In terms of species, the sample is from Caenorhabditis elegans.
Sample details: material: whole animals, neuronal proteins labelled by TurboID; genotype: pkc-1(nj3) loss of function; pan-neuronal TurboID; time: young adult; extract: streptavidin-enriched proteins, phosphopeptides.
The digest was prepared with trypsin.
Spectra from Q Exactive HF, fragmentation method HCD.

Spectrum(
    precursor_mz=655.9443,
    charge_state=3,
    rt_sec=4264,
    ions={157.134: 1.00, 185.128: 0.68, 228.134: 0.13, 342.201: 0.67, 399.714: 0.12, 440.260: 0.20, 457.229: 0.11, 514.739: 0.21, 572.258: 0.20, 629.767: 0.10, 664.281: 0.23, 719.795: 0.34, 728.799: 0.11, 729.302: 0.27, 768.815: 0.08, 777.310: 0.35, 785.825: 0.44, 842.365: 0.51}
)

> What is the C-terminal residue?
R = arginine.

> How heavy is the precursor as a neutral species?
Taking the proton mass 1.00728 off the m/z and then multiplying by 3 gives 1964.811 Da.

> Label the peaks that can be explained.
440.260 -> y4, 342.201 -> y6²⁺, 399.714 -> y7²⁺, 457.229 -> y8²⁺, 514.739 -> y9²⁺, 572.258 -> y10²⁺, 629.767 -> y11²⁺, 185.128 -> b2, 664.281 -> y12-H3PO4²⁺, 728.799 -> y13-H3PO4²⁺, 785.825 -> y14-H3PO4²⁺, 842.365 -> y15-H3PO4²⁺, 157.134 -> a2, 228.134 -> int LN

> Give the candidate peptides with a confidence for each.
AILNES[+79.9663]DDDDDSRPAPR - confident

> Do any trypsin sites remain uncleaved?
No missed cleavages.